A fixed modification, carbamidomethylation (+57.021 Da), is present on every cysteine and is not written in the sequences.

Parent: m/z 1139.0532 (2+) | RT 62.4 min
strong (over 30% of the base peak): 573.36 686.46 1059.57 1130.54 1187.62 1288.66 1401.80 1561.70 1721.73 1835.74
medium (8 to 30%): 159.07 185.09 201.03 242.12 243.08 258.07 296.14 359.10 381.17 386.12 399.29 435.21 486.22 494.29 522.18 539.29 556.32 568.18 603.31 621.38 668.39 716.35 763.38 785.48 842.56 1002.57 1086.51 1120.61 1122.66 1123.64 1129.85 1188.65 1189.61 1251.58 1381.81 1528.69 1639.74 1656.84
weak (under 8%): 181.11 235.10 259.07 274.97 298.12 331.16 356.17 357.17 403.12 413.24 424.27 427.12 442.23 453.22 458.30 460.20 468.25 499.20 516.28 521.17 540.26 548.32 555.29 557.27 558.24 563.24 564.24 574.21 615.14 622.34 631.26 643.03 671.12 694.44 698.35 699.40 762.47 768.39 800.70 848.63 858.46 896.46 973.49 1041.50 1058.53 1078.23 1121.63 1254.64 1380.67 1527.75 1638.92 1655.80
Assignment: LSLQNCCLTGAGCGVLSSTLR(+10) (99%)
PTMs: a heavy SILAC label on R21 | Precursor error: -1.4 ppm | Cleavages seen: 17 of 20 | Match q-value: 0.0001 | Order not shown by the fragments: L1-S2, L3-Q4, G10-A11
Fragment matches: [(185.09, "y1"), (201.03, "b2"), (296.14, "b3-H2O"), (298.12, "y2"), (381.17, "y3-H2O"), (399.29, "y3"), (424.27, "b4-H2O"), (442.23, "b4"), (468.25, "y4-H2O"), (486.22, "y4"), (539.29, "b5-NH3"), (555.29, "y5-H2O"), (556.32, "b5"), (557.27, "b5+i"), (573.36, "y5"), (574.21, "y5+i"), (668.39, "y6-H2O"), (686.46, "y6"), (698.35, "b6-H2O"), (716.35, "b6"), (768.39, "y7-NH3"), (785.48, "y7"), (842.56, "y8"), (858.46, "b7-H2O"), (973.49, "y18-H2O(2+)"), (1002.57, "y9"), (1041.50, "y10-H2O"), (1059.57, "y10"), (1129.85, "p-H2O(2+)"), (1187.62, "y12"), (1188.65, "y12+i"), (1288.66, "y13"), (1401.80, "y14"), (1561.70, "y15"), (1721.73, "y16"), (1835.74, "y17")]

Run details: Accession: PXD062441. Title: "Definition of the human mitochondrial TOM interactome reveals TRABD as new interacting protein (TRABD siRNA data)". The material is from Homo sapiens. Experimental condition: strain: HEK293 Flp-In T-REx; material: whole cell lysate; medium: SILAC DMEM high glucose with 10% dialyzed FBS; time: 72 h after siRNA transfection; silac mix: TRABD siRNA versus non-targeting siRNA. Enzyme: trypsin. Recorded with HCD fragmentation (instrument: Orbitrap Ascend). Expect fragment mass errors of up to 0.5 m/z.